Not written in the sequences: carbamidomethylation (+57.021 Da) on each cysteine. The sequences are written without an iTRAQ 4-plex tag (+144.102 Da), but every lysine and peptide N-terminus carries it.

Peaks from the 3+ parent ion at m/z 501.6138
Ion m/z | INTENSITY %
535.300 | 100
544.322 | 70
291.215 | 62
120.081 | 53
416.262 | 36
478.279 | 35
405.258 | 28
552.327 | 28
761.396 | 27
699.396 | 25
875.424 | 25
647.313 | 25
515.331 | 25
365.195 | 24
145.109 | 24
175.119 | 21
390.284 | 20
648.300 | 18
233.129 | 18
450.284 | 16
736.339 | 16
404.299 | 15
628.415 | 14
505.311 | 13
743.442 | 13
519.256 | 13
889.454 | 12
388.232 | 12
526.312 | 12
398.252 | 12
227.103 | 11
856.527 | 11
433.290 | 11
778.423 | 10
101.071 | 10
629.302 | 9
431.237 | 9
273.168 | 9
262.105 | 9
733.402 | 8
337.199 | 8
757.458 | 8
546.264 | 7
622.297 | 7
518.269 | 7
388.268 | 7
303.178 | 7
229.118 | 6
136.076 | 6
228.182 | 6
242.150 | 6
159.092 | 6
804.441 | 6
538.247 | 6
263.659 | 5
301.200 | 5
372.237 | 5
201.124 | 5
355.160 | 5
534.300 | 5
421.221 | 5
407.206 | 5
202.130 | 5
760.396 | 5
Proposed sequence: QSASELDLVLQR
Estimated confidence: very high, 99%
PTMs: only the fixed ones
Monoisotopic mass: 1501.8222 Da
Explained intensity: 25%
Bonds covered: 10 of 11
Protein: Vesicle transport protein USE1 (Use1, Q9CQ56)
Species: Mus musculus
Measured neutral mass: 1501.820 Da
Stretches of unproven order: S2-A3
Annotated peaks:
  175.119 y1
  303.178 y2
  416.262 y3
  515.331 y4
  628.415 y5
  743.442 y6
  856.527 y7
  273.168 b1
  431.237 b3
  518.269 b4
  647.313 b5
  760.396 b6
  875.424 b7
  398.252 y3-H2O
  629.302 b5-H2O
  101.071 Q immonium
  145.109 cleaved tag

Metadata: Material from Mus musculus was analysed. Conditions of this sample: material: sperm; itraq mix: Cmtm4 knockout and wild type. Peptides were generated by digestion with trypsin. Data were collected on Q Exactive.